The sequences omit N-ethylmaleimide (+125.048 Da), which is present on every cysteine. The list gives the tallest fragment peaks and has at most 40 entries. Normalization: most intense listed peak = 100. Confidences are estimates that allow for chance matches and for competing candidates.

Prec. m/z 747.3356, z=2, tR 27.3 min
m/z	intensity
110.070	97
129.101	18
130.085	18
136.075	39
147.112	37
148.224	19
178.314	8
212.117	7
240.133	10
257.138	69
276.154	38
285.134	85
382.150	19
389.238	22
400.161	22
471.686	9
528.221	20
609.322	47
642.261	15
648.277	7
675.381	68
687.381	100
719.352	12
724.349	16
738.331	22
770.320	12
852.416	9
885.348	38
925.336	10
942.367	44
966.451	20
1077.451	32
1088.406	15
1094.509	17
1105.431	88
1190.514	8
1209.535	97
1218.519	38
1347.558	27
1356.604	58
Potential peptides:
1. HFDQNQDGYIEK - 0.99
PTMs: none
Molecular formula: C65H92N18O23
Theoretical neutral mass: 1492.6583 Da
Explained intensity: 80%
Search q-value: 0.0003
Stretches of unproven order: none
Ion assignments: 110.07 immonium H; 129.10 y1-H2O; 130.09 y1-NH3; 136.08 immonium Y; 147.11 y1; 257.14 a2; 276.15 y2; 285.13 b2; 382.15 b3-H2O; 389.24 y3; 400.16 b3; 471.69 b8++; 528.22 b4; 609.32 y5; 642.26 b5; 724.35 y6; 738.33 prec-H2O++; 770.32 b6; 852.42 y7; 885.35 b7; 925.34 b8-NH3; 942.37 b8; 966.45 y8; 1088.41 b9-NH3; 1094.51 y9; 1105.43 b9; 1190.51 a10; 1209.54 y10; 1218.52 b10; 1347.56 b11; 1356.60 y11

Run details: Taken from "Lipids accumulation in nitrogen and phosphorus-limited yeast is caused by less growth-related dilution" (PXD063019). The study covers Yarrowia lipolytica and Rhodotorula toruloides. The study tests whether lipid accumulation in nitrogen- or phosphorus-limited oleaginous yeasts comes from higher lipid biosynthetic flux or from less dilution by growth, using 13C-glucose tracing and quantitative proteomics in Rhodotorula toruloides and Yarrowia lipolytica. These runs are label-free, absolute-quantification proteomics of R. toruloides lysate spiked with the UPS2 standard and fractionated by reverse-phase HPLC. Digest: trypsin. Fragment ions were generated by HCD.